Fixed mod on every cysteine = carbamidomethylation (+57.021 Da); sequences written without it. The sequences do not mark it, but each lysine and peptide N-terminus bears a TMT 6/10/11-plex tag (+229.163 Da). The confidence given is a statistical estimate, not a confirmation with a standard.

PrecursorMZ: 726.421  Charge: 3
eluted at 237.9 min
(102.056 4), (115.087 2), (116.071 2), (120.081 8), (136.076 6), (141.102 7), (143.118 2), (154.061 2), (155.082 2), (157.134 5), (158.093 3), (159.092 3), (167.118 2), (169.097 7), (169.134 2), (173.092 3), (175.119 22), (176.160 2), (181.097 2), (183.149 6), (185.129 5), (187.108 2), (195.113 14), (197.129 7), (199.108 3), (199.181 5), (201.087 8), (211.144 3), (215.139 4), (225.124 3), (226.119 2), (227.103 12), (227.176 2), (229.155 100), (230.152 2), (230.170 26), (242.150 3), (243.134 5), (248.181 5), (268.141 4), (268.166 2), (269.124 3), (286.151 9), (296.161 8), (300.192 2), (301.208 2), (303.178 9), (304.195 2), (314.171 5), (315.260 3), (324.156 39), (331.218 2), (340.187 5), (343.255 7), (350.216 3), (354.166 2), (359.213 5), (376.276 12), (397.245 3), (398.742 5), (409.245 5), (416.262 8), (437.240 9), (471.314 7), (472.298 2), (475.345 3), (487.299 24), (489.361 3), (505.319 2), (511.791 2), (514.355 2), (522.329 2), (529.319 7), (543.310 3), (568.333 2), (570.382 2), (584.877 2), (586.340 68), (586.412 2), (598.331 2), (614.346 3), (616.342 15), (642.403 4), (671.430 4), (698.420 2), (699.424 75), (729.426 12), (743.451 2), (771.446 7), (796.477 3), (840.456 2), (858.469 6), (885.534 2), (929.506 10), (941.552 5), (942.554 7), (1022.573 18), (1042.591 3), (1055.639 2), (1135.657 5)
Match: LQDLPPELIAEIEAIQR (confident, 99%)
Chemical formula: C95[13C]4H166N23[15N]O30; Share of listed intensity explained: 64%; Cleavages seen: 15 of 16; Precursor neutral mass: 2176.241 Da; Order taken from the database: P6-E7
Peaks accounted for: [(175.119, "y1"), (303.178, "y2"), (416.262, "y3"), (487.299, "y4"), (616.342, "y5"), (729.426, "y6"), (858.469, "y7"), (929.506, "y8"), (1042.591, "y9"), (343.255, "b1"), (471.314, "b2"), (586.340, "b3"), (699.424, "b4"), (796.477, "b5"), (1022.573, "b7"), (1135.657, "b8"), (158.093, "y1-NH3"), (286.151, "y2-NH3"), (598.331, "y5-H2O"), (840.456, "y7-H2O"), (568.333, "b3-H2O"), (315.260, "a1"), (671.430, "a4"), (157.134, "internal IA-CO"), (167.118, "internal PP-CO"), (173.092, "internal AE-CO"), (183.149, "internal LP-CO"), (185.129, "internal IA"), (195.113, "internal PP"), (199.108, "internal PE-CO"), (199.181, "internal LI-CO"), (201.087, "internal AE"), (211.144, "internal LP"), (215.139, "internal EL-CO"), (225.124, "internal EL-H2O"), (227.103, "internal PE"), (227.176, "internal LI"), (242.150, "internal IQ"), (243.134, "internal EL"), (296.161, "internal IAE-H2O"), (314.171, "internal IAE"), (324.156, "internal PPE"), (340.187, "internal PEL"), (437.240, "internal LPPE"), (102.056, "imm. E"), (230.170, "tag ion")]

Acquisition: The sample under study is from Emiliania huxleyi. Digestion enzyme: trypsin. Which instrument and fragmentation? Q Exactive HF and HCD.